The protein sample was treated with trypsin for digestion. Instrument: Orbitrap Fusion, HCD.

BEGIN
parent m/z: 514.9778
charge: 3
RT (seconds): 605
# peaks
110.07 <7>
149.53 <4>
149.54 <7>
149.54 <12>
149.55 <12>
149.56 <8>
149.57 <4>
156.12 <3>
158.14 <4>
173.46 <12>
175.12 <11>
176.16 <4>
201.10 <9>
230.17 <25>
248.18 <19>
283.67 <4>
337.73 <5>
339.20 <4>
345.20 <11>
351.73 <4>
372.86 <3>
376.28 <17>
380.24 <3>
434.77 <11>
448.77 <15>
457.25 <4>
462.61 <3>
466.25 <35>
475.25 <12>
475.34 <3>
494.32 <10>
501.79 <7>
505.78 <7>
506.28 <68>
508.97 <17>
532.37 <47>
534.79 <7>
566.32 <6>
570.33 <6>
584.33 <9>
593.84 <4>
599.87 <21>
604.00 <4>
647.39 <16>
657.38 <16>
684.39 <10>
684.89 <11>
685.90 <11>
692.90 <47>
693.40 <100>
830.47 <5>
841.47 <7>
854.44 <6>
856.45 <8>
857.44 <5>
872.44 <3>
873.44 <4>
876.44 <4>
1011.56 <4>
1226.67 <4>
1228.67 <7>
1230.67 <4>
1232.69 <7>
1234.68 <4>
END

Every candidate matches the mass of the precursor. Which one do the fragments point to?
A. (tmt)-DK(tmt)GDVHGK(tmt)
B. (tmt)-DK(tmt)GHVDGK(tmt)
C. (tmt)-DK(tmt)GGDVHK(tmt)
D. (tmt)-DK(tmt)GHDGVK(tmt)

Choose D, (tmt)-DK(tmt)GHDGVK(tmt). Match counts for b and y ions: 7 for A, 9 for B, 7 for C and 14 for D.

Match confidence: 99%
Peak annotations: 376.28 y1; 475.34 y2; 532.37 y3; 647.39 y4; 841.47 y6; 599.87 y7^2; 345.20 b1; 351.73 b2^2; 380.24 b3^2; 448.77 b4^2; 1011.56 b5; 506.28 b5^2; 534.79 b6^2; 584.33 b7^2; 508.97 precursor-18^3; 110.07 Imm-H; 230.17 whole tag